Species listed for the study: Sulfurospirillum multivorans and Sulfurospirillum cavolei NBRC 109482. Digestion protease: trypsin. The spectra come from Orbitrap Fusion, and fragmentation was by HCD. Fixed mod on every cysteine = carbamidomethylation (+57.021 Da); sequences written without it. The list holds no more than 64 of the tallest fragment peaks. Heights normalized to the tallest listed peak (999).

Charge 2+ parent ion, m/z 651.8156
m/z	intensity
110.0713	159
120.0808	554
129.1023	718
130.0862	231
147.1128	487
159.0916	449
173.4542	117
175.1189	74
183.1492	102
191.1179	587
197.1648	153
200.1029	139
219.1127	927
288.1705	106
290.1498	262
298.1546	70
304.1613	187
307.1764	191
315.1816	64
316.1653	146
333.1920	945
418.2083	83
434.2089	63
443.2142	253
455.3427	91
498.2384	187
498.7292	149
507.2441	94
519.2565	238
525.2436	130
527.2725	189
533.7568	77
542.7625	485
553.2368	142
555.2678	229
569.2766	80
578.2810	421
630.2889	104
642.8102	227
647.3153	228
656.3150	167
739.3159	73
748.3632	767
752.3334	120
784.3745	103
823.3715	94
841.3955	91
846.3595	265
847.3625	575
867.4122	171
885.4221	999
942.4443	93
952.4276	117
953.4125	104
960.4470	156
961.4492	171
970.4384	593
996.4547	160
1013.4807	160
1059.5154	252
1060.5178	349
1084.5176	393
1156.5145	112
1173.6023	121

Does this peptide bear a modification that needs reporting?
Nope.

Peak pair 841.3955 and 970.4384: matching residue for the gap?
With a residue mass of 129.0426, glutamate (E) matches the gap of 129.0429.

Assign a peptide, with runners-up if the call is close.
FAAQHTQGEWK
Confidence in the match: 99%

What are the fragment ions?
mz,ion
110.07,imm. H
120.08,imm. F
129.10,y1-H2O
130.09,y1-NH3
147.11,y1
159.09,imm. W
191.12,a2
200.10,AQ internal
219.11,b2
290.15,b3
315.18,y2-H2O
316.17,y2-NH3
333.19,y2
418.21,b4
434.21,y7-H2O²⁺
443.21,y7²⁺
498.24,y8-H2O²⁺
498.73,y8-NH3²⁺
507.24,y8²⁺
519.26,y4
527.27,a5
533.76,y9-H2O²⁺
542.76,y9²⁺
555.27,b5
569.28,y10-H2O²⁺
578.28,y10²⁺
630.29,y5-NH3
642.81,precursor-H2O²⁺
647.32,y5
656.32,b6
748.36,y6
784.37,b7
841.40,b8
867.41,y7-H2O
885.42,y7
942.44,a9
952.43,b9-H2O
953.41,b9-NH3
970.44,b9
996.45,y8-NH3
1013.48,y8
1084.52,y9
1156.51,b10

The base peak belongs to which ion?
The ion at m/z 885.4221 is y7, corresponding to the last 7 residues (HTQGEWK), charge 1+.

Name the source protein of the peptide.
Cytochrome C (SMUL_3262, A0AA86ARJ9, Sulfurospirillum multivorans), residues 48 to 58.

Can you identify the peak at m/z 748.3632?
m/z 748.3632 represents y6, namely the last 6 residues (TQGEWK), charge 1+.